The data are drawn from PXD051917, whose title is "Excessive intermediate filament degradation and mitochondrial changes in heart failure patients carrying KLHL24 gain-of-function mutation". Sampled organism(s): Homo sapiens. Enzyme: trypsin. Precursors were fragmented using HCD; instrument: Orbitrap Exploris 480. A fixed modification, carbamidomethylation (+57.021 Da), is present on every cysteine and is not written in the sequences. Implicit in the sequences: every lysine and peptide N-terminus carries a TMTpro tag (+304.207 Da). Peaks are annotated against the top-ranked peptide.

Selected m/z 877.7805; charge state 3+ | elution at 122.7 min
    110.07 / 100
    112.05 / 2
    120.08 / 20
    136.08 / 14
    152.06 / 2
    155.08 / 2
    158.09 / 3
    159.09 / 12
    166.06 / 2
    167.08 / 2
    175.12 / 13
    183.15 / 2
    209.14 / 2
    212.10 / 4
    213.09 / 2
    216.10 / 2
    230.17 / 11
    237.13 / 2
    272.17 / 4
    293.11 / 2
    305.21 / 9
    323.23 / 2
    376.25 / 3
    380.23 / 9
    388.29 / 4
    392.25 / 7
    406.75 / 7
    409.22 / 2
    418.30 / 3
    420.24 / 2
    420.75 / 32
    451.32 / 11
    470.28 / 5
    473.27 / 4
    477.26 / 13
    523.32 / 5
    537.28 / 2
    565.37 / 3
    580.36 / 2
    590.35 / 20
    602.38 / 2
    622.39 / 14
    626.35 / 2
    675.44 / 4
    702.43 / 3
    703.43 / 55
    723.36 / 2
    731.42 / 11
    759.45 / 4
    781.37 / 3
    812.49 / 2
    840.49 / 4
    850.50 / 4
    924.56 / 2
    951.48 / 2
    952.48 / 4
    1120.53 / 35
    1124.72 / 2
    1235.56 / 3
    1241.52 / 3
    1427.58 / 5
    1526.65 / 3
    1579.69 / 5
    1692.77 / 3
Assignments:
175.12 → y1
409.22 → y3
537.28 → y4
723.36 → y5
1120.53 → y8
1235.56 → y9
1579.69 → y12
1692.77 → y13
477.26 → b2
590.35 → b3
703.43 → b4
840.49 → b5
420.75 → b5 2+
470.28 → b6 2+
158.09 → y1-NH3
675.44 → a4
812.49 → a5
209.14 → HV-CO internal
212.10 → PN internal
213.09 → DP internal
216.10 → SQ internal
237.13 → HV internal
110.07 → imm(H)
136.08 → imm(Y)
159.09 → imm(W)
305.21 → cleaved tag
Proposed peptides:
#1 GDILHVISQEDPNWWQAYR [0.99]
Modified residues: only the fixed ones
Elemental formula: C114[13C]7H176N30[15N]2O34
Calculated mass: 2630.3202 Da
Precursor error: -0.2 ppm
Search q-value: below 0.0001
From protein: Protein PALS1 (PALS1, Q8N3R9)
Organism: Homo sapiens
Order not fixed by the main ion series: G1-D2, S8-E10, P12-W14, A17-Y18
Probable co-eluting peptide: AFVHWYVGEGMEEGEFSEAR [z=3] - b2 523.32, b3 622.39, b4 759.45, y11 1241.52, y13 1427.58, y14 1526.65